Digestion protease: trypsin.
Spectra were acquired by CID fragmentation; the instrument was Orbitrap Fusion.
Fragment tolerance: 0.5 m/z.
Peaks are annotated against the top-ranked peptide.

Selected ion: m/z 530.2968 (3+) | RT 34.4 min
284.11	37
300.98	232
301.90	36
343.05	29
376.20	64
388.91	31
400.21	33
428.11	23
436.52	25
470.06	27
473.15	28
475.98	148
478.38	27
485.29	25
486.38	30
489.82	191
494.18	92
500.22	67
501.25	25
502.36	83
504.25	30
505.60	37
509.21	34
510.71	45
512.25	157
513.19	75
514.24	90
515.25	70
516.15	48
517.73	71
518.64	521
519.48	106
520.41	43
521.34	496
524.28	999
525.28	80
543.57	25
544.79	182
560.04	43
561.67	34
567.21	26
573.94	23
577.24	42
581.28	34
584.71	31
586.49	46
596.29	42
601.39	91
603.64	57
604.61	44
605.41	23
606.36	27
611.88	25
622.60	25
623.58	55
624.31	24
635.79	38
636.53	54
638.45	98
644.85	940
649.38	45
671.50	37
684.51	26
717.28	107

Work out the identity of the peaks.
300.98 [b(2)] | 376.20 [y(1)] | 475.98 [y(11)^3 or b(9)-18^2] | 494.18 [y(7)^2] | 524.28 [parent-18^3] | 544.79 [y(8)^2] | 601.39 [y(9)^2] | 644.85 [y(10)^2] | 717.28 [y(4)]

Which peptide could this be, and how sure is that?
#1 YHSLTGGRPFPK(tmt), probability 99%

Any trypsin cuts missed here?
No, none.

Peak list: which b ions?
b2.

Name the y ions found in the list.
y1, y4, y7, y8, y9 and y10.

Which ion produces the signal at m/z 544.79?
m/z 544.79: y(8)^2, the last 8 residues (TGGRPFPK), charge 2+.